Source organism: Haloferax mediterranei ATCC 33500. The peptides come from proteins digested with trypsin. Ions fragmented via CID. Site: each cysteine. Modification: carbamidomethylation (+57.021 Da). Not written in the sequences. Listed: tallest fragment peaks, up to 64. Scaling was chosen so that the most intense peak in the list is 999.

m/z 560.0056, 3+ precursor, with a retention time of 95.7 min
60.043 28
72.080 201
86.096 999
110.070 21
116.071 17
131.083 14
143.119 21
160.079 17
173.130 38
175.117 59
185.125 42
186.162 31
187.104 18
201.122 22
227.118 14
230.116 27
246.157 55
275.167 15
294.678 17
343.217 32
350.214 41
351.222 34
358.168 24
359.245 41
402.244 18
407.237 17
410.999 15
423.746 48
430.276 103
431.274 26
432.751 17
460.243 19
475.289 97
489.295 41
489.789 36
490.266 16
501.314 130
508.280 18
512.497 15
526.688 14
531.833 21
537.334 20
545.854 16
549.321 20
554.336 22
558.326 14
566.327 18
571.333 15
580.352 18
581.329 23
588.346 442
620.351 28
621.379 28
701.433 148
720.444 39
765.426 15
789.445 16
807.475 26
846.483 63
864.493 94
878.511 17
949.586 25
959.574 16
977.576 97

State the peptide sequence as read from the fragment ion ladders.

Precursor (3+) at m/z 560.0056: neutral mass 1676.995 Da.

In the y series, reading runs from the C-terminus and begins at water plus a proton (19.018):
y1 175.117: +156.099 = R
y2 246.157: +71.040 = A
y3 359.245: +113.088 = L/I
y4 430.276: +71.031 = A
y5 501.314: +71.038 = A
y6 588.346: +87.032 = S
y7 701.433: +113.087 = L/I
What remains between the final y ion and the whole peptide (MH+)? 976.57 = an unread stretch

From a start of one proton (1.007), the b ions read from the N-terminal end:
b ion 350.214: +349.207 = an unread stretch
b ion 407.237: +57.023 = G
b ion 508.280: +101.043 = T
b ion 621.379: +113.099 = L/I
b ion 720.444: +99.065 = V
b ion 807.475: +87.031 = S
b ion 864.493: +57.018 = G
b ion 977.576: +113.083 = L/I

Combined: (349.207 Da)GTLVSGLLSAALAR. These steps give only the mass of each gap. I and L are not distinguished.

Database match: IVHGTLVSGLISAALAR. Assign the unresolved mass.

IVH weighs 349.211, for the gap of 349.207.
The peptide's calculated mass is 1676.994 Da.

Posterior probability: 99%
Fragment ions: immonium V 72.08; immonium L/I 86.10; immonium H 110.07; internal-IS-CO 173.13; y1 175.12; internal-IS 201.12; internal-SAA 230.12; y2 246.16; y6 2+ 294.68; b3 350.21; y7 2+ 351.22; y3 359.25; b4 407.24; b9-H2O 2+ 423.75; y4 430.28; b9 2+ 432.75; b10 2+ 489.30; y5 501.31; b5 508.28; precursor-NH3 3+ 554.34; b12-H2O 2+ 580.35; y6 588.35; b6 621.38; y7 701.43; b7 720.44; b8 807.48; b9-H2O 846.48; b9 864.49; a10 949.59; b10-H2O 959.57; b10 977.58